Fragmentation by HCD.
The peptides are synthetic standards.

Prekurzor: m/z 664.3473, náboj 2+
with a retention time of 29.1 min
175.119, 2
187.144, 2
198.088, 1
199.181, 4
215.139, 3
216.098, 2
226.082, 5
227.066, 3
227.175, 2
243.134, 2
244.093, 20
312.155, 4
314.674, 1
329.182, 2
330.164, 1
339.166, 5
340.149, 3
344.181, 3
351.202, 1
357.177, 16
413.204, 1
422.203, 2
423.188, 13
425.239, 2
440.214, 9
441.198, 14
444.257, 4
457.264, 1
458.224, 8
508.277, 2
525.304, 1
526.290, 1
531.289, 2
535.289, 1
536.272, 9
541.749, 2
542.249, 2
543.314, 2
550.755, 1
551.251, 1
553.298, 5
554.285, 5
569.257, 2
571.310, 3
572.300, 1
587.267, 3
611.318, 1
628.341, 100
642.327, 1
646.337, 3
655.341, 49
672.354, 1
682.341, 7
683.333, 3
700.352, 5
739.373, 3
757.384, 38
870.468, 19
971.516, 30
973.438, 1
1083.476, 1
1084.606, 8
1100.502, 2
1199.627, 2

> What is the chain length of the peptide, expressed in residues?
It has 12 residues.

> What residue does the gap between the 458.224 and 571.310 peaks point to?
gap=113.086; residue=leucine or isoleucine (L/I); residue mass=113.084

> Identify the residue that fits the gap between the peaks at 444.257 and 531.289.
Peak-to-peak difference 87.032; matches serine (S), residue mass 87.032.

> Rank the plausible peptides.
1) QDITLEPSPTAR, 99%

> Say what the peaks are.
- 175.119: y1
- 444.257: y4
- 531.289: y5
- 628.341: y6
- 314.674: y6^2
- 757.384: y7
- 870.468: y8
- 971.516: y9
- 1084.606: y10
- 1199.627: y11
- 244.093: b2
- 357.177: b3
- 458.224: b4
- 571.310: b5
- 700.352: b6
- 611.318: y6-NH3
- 739.373: y7-H2O
- 226.082: b2-H2O
- 227.066: b2-NH3
- 339.166: b3-H2O
- 340.149: b3-NH3
- 440.214: b4-H2O
- 441.198: b4-NH3
- 553.298: b5-H2O
- 554.285: b5-NH3
- 682.341: b6-H2O
- 216.098: a2
- 329.182: a3
- 543.314: a5
- 672.354: a6
- 655.341: precursor-H2O^2
- 187.144: int IT-CO
- 215.139: int IT
- 243.134: int LE
- 312.155: int DIT-H2O
- 330.164: int DIT
- 344.181: int TLE
- 457.264: int ITLE

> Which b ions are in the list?
b2, b3, b4, b5 and b6.

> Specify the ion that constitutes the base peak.
m/z 628.341 is assigned as y6, that is, the last 6 residues (PSPTAR), charge 1+.